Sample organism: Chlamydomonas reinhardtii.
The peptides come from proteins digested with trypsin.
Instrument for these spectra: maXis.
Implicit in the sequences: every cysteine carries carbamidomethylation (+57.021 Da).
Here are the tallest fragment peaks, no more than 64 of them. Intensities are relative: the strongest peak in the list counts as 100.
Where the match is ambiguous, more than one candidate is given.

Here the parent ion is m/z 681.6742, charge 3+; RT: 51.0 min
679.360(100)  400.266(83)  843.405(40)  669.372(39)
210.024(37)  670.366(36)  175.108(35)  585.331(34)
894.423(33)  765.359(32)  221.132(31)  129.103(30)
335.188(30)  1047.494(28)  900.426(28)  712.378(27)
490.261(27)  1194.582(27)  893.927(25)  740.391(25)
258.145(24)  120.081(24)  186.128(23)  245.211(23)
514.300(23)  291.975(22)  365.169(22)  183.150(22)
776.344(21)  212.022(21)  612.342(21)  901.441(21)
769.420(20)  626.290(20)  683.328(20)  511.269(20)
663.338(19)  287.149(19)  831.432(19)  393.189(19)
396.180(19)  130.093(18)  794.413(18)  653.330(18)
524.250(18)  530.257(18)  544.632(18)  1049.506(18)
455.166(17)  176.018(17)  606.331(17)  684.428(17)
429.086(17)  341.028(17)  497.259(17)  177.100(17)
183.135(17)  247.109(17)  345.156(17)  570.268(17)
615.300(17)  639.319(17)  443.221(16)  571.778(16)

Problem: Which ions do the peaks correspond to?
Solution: 400.266 [y3 +KPR], 258.145 [y4^2 +D], 612.342 [y5 +P], 669.372 [y6 +G], 335.188 [y6^2], 740.391 [y7 +A], 900.426 [y8 +C], 1047.494 [y9 +F], 524.250 [y9^2], 1194.582 [y10 +F], 765.359 [y13^2 +AYT], 843.405 [y15^2 +GV], 893.927 [y16^2 +T], 514.300 [b6], 585.331 [b7 +A], 639.319 [y11-H2O^2], 120.081 [b3-H2O^2], 497.259 [b6-NH3], 831.432 [b9-H2O], 894.423 [y16^2 iso1]

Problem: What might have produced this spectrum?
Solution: AGKTGVAYTFFCAGPDKPR
ID confidence: almost certain

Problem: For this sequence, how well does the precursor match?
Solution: The error is -1.8 ppm relative to the theoretical m/z of 681.6754.

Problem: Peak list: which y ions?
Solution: y3, y4, y5, y6, y7, y8, y9, y10, y13, y15 and y16.